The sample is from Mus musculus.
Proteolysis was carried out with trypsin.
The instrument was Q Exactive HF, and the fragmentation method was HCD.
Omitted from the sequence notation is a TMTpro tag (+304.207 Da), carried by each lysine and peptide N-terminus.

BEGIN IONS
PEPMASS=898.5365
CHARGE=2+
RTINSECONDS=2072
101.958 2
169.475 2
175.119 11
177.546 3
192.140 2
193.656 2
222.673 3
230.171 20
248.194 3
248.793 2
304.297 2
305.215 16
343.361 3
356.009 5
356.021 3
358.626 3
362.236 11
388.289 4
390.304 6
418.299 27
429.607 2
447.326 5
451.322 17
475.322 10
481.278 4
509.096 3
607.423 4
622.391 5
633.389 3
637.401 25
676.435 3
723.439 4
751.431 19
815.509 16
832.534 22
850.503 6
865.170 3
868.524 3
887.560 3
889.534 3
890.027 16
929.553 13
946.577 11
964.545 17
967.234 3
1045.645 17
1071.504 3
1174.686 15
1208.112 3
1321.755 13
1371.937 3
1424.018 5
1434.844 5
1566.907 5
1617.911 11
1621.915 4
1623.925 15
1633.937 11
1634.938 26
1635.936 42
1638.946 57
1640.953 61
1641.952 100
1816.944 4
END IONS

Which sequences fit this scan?
1. GLFEVNPQKR (0.90)

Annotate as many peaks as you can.
y4+ at 832.534 | b4+ at 751.431 | y6+ at 1045.645 | b6+ at 964.545 | tag ion at 305.215 | precursor-NH3++ at 890.027 | y4-NH3+ at 815.509 | y7+ at 1174.686 | y5-NH3+ at 929.553 | y8+ at 1321.755 | y5+ at 946.577 | b1+ at 362.236 | y1+ at 175.119 | b2+ at 475.322 | b5+ at 850.503 | b3+ at 622.391 | y9+ at 1434.844 | a2+ at 447.326 | a4+ at 723.439 | y2+ at 607.423 | precursor-H2O++ at 889.534

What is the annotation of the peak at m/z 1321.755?
You are looking at y8+ at m/z 1321.755, which corresponds to the last 8 residues (FEVNPQKR), charge 1+.

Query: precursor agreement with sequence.
-0.9 ppm, based on a calculated m/z of 898.5374.

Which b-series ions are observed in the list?
b1, b2, b3, b4, b5 and b6.